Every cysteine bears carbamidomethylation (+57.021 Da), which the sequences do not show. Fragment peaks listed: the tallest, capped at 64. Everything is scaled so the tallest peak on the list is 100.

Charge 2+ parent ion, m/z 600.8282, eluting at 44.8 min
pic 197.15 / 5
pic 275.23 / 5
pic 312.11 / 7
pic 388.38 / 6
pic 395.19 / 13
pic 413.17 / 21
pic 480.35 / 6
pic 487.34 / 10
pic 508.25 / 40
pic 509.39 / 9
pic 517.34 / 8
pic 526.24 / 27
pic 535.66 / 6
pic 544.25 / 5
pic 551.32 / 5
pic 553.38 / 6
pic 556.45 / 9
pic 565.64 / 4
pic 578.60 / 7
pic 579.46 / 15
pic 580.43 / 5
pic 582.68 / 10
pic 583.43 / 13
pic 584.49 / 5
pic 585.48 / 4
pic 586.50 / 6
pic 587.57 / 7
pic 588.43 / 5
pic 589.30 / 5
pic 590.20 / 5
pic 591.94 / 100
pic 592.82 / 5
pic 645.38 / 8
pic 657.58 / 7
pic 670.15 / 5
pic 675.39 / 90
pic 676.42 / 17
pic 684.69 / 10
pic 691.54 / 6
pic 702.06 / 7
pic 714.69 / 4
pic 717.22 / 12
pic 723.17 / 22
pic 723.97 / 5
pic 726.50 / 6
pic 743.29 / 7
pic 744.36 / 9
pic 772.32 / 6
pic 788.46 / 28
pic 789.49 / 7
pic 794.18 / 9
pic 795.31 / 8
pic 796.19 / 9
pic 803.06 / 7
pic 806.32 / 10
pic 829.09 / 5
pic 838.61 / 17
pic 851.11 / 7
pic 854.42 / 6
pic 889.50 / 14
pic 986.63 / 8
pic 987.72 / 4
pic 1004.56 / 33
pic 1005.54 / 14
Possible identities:
1) (+26)-VADTLASEIGAK, 0.60
2) another sequence or form, 0.40
Annotated peaks: 275.23 -> y3 +GAK, 388.38 -> y4 +I, 517.34 -> y5 +E, 675.39 -> y7 +AS, 788.46 -> y8 +L, 889.50 -> y9 +T, 1004.56 -> y10 +D, 197.15 -> b2 +(+26)-VA, 312.11 -> b3 +D, 413.17 -> b4 +T, 526.24 -> b5 +L, 395.19 -> b4-18, 508.25 -> b5-18, 591.94 -> p-18(2+), 509.39 -> b5-18 iso1, 676.42 -> y7 iso1, 789.49 -> y8 iso1, 1005.54 -> y10 iso1

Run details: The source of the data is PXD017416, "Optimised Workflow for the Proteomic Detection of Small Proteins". Species of origin: Bacillus subtilis subsp. subtilis str. 168. Sample details: strain: 168 trp+; material: cells (intracellular proteins); extract: Lys-C digest; method: LTQ Orbitrap Elite, CID. Precursors were fragmented using CID. The fragment scans are low resolution (about ±0.5 m/z).